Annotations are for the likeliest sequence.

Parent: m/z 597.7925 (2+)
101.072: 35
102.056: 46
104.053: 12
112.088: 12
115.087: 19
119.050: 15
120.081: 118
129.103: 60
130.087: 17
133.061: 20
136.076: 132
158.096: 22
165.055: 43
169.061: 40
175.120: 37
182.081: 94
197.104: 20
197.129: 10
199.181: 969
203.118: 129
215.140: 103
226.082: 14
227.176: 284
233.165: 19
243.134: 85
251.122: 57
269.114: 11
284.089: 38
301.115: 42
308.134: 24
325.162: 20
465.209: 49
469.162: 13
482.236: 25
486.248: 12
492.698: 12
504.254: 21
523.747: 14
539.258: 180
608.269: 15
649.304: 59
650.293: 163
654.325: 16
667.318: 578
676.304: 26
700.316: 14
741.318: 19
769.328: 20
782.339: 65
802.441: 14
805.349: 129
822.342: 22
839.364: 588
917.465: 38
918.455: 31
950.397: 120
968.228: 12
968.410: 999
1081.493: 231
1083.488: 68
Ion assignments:
182.081 y1 +Y
269.114 y2 +S
482.236 y4 +RG
539.258 y5 +G
667.318 y6 +Q
782.339 y7 +D
839.364 y8 +G
968.410 y9 +E
1081.493 y10 +L
227.176 b2 +IL
465.209 y4-NH3
649.304 y6-H2O
650.293 y6-NH3
822.342 y8-NH3
950.397 y9-H2O
199.181 a2
215.140 int. LE-CO
243.134 int. LE
301.115 int. GDQ
101.072 immonium Q
102.056 immonium E
112.088 immonium R-NH3
136.076 immonium Y
Peptide call: ILEGDQGRGSY 0.99
Elemental formula: C50H79N15O19 | Calculated monoisotopic mass: 1193.5677 Da | Error: +2.3 ppm | Protein match: Deoxyribose-phosphate aldolase (deoC, A0AAE6IUU8) | Protein positions: 212-222 | Order taken from the database: R8-G9

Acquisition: The sample: material: cell pellet. Digest: trypsin. Note that the instrument was Q Exactive.